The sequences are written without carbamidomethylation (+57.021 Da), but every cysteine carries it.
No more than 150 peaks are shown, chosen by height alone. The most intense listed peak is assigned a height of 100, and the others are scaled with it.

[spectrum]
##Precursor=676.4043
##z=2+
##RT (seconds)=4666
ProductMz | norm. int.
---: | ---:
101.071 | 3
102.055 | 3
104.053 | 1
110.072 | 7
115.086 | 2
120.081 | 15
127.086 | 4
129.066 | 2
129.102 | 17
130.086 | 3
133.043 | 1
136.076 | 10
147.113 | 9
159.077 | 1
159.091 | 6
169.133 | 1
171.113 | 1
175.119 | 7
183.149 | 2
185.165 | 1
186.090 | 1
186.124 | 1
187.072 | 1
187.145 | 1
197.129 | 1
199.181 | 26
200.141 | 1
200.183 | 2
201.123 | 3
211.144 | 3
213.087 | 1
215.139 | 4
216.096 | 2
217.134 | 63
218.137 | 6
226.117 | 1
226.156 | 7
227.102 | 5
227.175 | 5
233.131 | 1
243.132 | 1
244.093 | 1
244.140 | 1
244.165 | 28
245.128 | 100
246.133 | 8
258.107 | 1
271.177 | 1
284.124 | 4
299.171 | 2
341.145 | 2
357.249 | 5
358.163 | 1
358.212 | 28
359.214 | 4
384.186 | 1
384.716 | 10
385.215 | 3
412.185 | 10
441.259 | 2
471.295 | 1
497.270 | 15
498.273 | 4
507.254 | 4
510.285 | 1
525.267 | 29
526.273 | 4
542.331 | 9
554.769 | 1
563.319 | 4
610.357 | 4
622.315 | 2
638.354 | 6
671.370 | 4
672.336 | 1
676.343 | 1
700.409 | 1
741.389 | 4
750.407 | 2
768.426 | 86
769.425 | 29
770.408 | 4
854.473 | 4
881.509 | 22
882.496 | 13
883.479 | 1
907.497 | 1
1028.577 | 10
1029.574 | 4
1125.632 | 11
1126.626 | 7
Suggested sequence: LIPFLPEGGALPK
Reliability: very high
Theoretical neutral mass: 1350.7911 Da; Mass error: +2.2 ppm; Share of listed intensity explained: 55%; Precursor neutral mass: 1350.794 Da
Labelled peaks: y1 (147.113), y2 (244.165), y3 (357.249), y6 (542.331), y7 (671.370), y8 (768.426), y8^2 (384.716), y9 (881.509), y9^2 (441.259), y10 (1028.577), y11 (1125.632), y11^2 (563.319), b2 (227.175), b4 (471.295), y1-H2O (129.102), y1-NH3 (130.086), y2-H2O (226.156), y8-H2O (750.407), a2 (199.181), int(EGG) (244.093), int(PEG) (284.124), int(GGAL) (299.171), int(PEGG) (341.145), int(IPF) (358.212), int(PEGGA) (412.185), int(PEGGAL) (525.267), E immonium (102.055), F immonium (120.081), a2 isotope (200.183), int(IPF) isotope (359.214), y8^2 isotope (385.215), int(PEGGAL) isotope (526.273), y8 isotope (769.425), y10 isotope (1029.574), y11 isotope (1126.626)

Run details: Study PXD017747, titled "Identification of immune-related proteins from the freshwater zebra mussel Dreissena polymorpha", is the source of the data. The sample was sourced from Dreissena polymorpha. enzyme=trypsin. Run on Q Exactive HF.